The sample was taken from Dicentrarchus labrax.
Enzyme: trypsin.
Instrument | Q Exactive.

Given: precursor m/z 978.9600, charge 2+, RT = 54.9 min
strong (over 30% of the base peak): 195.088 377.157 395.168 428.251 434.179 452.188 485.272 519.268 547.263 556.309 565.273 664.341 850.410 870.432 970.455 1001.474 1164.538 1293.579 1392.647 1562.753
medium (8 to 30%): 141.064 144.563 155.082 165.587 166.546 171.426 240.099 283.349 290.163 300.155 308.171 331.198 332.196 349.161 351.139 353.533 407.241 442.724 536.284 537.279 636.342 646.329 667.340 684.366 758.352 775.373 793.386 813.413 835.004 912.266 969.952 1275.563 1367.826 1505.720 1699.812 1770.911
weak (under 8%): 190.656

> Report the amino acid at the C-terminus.
That is lysine (K).

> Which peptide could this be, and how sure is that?
EQHGIVEYMGEQAGPPSK
Probability correct: 99%

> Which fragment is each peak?
155.082: int(GP) | 195.088: int(HG) | 240.099: b2-H2O+ | 308.171: int(HGI) | 331.198: y3+ | 377.157: b3-H2O+ | 395.168: b3+ | 407.241: int(HGIV) | 428.251: y4+ | 434.179: b4-H2O+ | 452.188: b4+ | 485.272: y5+ | 537.279: a5+ | 547.263: b5-H2O+ | 556.309: y6+ | 565.273: b5+ | 646.329: b6-H2O+ | 664.341: b6+ | 667.340: y7-NH3+ | 684.366: y7+ | 775.373: b7-H2O+ | 793.386: b7+ | 813.413: y8+ | 850.410: y16++ | 870.432: y9+ | 969.952: prec-H2O++ | 970.455: prec-NH3++ | 1001.474: y10+ | 1164.538: y11+ | 1275.563: y12-H2O+ | 1293.579: y12+ | 1392.647: y13+ | 1505.720: y14+ | 1562.753: y15+ | 1699.812: y16+

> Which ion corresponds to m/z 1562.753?
The signal at m/z 1562.753 is annotated y15+: the last 15 residues (GIVEYMGEQAGPPSK), charge 1+.

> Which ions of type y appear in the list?
y3, y4, y5, y6, y7, y8, y9, y10, y11, y12, y13, y14, y15 and y16.